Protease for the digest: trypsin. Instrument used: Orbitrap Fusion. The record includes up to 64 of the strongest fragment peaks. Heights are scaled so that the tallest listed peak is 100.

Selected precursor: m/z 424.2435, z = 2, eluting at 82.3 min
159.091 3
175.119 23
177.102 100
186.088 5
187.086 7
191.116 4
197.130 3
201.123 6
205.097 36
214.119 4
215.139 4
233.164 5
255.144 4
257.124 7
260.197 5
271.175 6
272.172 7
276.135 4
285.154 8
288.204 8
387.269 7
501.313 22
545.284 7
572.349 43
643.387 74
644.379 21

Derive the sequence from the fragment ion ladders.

For precursor m/z 424.2435 and charge 2+: neutral mass 846.472 Da.

Starting from water plus a proton (19.018), the y series reads from the C-terminus:
y1 175.119: +156.101 = R
y2 288.204: +113.085 = L/I
y3 387.269: +99.065 = V
y4 501.313: +114.044 = N
y5 572.349: +71.036 = A
y6 643.387: +71.038 = A
Beyond the last y ion, up to the whole peptide (MH+): 204.09 = possibly F + G

b series from the N-terminal end, starting value H+ (1.007):
b2 205.097: +204.090 = possibly F + G
b3 276.135: +71.038 = A

So far the sequence reads [204.090 Da]AANVLR, with masses in place of the unread parts. I and L are not distinguished.

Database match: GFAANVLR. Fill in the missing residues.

GF accounts for the 204.090 gap (calc. 204.090).
Peptide mass: 846.471 Da (calculated).

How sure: 99%
Matched peaks: 177.102 = a2 | 643.387 = y6 | 572.349 = y5 | 205.097 = b2 | 175.119 = y1 | 501.313 = y4 | 288.204 = y2 | 285.154 = int ANV | 187.086 = b2-H2O | 387.269 = y3 | 257.124 = int AAN | 271.175 = y2-NH3 | 186.088 = int AN | 276.135 = b3 | 214.119 = int NV